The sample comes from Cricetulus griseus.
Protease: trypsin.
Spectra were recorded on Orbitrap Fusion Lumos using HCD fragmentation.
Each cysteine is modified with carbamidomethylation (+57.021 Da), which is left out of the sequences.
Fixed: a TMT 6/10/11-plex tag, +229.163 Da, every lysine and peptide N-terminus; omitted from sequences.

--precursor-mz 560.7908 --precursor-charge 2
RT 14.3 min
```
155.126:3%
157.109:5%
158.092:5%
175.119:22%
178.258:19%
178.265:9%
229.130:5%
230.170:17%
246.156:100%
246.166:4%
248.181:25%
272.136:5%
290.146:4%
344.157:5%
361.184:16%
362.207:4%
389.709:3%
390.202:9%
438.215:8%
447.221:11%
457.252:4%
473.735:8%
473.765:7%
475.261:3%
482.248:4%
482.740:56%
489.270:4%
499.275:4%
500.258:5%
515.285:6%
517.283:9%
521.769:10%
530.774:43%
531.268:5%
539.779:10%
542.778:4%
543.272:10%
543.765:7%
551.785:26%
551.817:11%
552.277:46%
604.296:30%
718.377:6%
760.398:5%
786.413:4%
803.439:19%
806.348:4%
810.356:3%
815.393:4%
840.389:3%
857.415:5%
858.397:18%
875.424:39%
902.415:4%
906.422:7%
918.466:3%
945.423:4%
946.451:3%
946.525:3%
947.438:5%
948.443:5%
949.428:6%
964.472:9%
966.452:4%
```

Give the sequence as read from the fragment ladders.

The precursor's neutral mass is 1119.567 Da, given m/z 560.7908 and charge 2+.

We read the y series from the C-terminus, starting from water plus a proton (19.018):
y1 175.119: +156.101 = R
y2 246.156: +71.037 = A
y3 361.184: +115.028 = D
y4 517.283: +156.099 = R
MH+ minus the last y ion: 603.29 = residues not identified by this step

b ladder from the N-terminus, baseline proton = 1.007:
b1 390.202: +389.195 = C(+57.02) with the terminal +229.16
b2 489.270: +99.068 = V
b3 604.296: +115.026 = D
b4 760.398: +156.102 = R
b5 875.424: +115.026 = D
What is left from the last b ion to MH+ less water: 227.14 = a gap (could be A + R, or L/I + N, or Q + V, in either order)

For the matched peptide, CVDRDAR, the calculated mass is 1119.566 Da.

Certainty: near certain
Interpreted peaks: 157.109 is y1-H2O+; 158.092 is y1-NH3+; 175.119 is y1+; 229.130 is y2-NH3+; 230.170 is whole tag; 246.156 is y2+; 272.136 is internal DR; 344.157 is y3-NH3+; 361.184 is y3+; 362.207 is a1+; 390.202 is b1+; 438.215 is b5++; 473.735 is b6++; 489.270 is b2+; 499.275 is y4-H2O+; 500.258 is y4-NH3+; 517.283 is y4+; 551.785 is precursor-H2O++; 552.277 is precursor-NH3++; 604.296 is b3+; 760.398 is b4+; 857.415 is b5-H2O+; 858.397 is b5-NH3+; 875.424 is b5+